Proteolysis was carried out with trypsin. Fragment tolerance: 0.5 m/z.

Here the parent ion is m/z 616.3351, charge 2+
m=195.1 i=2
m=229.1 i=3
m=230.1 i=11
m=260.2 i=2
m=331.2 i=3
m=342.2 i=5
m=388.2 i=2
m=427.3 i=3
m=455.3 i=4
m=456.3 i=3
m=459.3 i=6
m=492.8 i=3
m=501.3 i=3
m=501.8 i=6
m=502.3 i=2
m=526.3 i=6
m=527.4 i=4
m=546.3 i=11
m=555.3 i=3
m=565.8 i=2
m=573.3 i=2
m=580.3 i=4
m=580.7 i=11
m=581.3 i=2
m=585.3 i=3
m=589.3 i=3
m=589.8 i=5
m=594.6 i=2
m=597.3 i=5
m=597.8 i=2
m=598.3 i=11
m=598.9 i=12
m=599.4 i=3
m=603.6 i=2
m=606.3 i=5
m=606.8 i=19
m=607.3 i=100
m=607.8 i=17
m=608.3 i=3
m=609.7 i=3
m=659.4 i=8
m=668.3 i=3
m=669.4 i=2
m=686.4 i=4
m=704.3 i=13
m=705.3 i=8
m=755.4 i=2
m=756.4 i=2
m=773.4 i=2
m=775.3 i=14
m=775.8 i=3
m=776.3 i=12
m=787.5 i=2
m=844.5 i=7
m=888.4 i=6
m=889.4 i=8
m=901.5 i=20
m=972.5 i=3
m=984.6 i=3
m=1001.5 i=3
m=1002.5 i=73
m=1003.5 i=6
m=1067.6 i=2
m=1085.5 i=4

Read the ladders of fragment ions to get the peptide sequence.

The precursor ion at m/z 616.3351 carries charge 2+, so its neutral mass is 1230.656 Da.

y fragments, read from the C-terminus, starting with one water and one proton (19.018):
y2 260.2: +241.2 = a gap (could be K/Q + L/I, in either order)
y4 459.3: +199.1 = a gap (could be A + K/Q, in either order)
y5 546.3: +87.0 = S
y6 659.4: +113.1 = L/I
y7 787.5: +128.1 = K/Q
y 901.5: +114.0 = a gap consistent with N, or G + G
y 1002.5: +101.0 = T
Delta mass, final y ion to intact peptide (MH+): 229.2 = a gap (could be D + N, or K/Q + T, in either order)

Stepping through the b ions from the N-terminus, beginning from a proton (1.007):
b2 230.1: +229.1 = a gap (could be D + N, or K/Q + T, in either order)
b3 331.2: +101.1 = T
b 573.3: +242.1 = a gap (could be E + L/I, or K/Q + N, in either order)
b 686.4: +113.1 = L/I
b 773.4: +87.0 = S
b 972.5: +199.1 = a gap (could be A + K/Q, in either order)
b 1085.5: +113.0 = L/I
From: last b ion; to: whole peptide (MH+ - H2O); difference: 128.2 = K/Q

Combined: [gap 229.1]T[gap 114.0](K/Q)LS[gap 199.1]L(K/Q). These steps give only the mass of each gap. Leu and Ile weigh the same, so both are written L.

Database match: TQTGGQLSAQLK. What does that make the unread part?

Gap 229.1 -> TQ (229.106)
Gap 114.0 -> GG (114.043)
Gap 199.1 -> AQ (199.096)
Peptide mass: 1230.657 Da (calculated).

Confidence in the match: high, 99%
Fragment assignments: 607.3 -> parent-H2O^2; 1002.5 -> y10; 901.5 -> y9; 230.1 -> b2; 546.3 -> y5; 659.4 -> y6; 459.3 -> y4; 1003.5 -> y10 isotope; 501.8 -> y10^2; 1085.5 -> b11; 686.4 -> b7; 972.5 -> b10; 331.2 -> b3; 555.3 -> b6-H2O; 427.3 -> b5-H2O; 668.3 -> b7-H2O; 984.6 -> y10-H2O; 773.4 -> b8; 573.3 -> b6; 755.4 -> b8-H2O; 787.5 -> y7; 1067.6 -> b11-H2O; 260.2 -> y2